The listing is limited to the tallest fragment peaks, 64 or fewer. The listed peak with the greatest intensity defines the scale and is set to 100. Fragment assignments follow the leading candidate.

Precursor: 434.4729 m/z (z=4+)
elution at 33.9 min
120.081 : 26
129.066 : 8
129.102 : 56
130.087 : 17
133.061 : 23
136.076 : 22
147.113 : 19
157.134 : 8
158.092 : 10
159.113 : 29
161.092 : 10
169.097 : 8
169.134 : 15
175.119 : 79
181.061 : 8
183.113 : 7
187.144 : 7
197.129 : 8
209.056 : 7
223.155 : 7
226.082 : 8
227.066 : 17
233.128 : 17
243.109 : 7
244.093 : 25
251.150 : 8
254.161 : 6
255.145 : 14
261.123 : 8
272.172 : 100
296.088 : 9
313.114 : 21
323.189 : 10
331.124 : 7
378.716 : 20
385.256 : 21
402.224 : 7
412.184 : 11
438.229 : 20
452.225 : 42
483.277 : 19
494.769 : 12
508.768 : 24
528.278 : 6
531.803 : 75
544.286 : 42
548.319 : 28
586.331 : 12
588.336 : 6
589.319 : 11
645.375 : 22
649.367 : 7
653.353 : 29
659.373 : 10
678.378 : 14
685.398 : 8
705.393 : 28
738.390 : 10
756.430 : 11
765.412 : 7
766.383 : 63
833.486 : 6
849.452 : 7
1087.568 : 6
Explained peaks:
175.119 → y1
653.353 → y5
483.277 → y8++
531.803 → y9++
589.319 → y10++
244.093 → b2
331.124 → b3
158.092 → y1-NH3
849.452 → y7-NH3
226.082 → b2-H2O
227.066 → b2-NH3
313.114 → b3-H2O
412.184 → b4-H2O
Proposed peptides: {"DQSVQDPVGRPIMHR": "99%"}
PTMs: none | Molecular formula: C72H119N25O23S | Monoisotopic mass: 1733.8631 Da | Precursor error: -0.4 ppm | Bond coverage: 7 of 14 | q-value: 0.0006 | Measured neutral mass: 1733.862 Da

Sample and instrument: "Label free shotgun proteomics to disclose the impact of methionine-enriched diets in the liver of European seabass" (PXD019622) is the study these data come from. This sample is of Dicentrarchus labrax origin. The sample: material: liver; time: 85 days of feeding. Protease: trypsin. The experiment used Q Exactive as its mass spectrometer.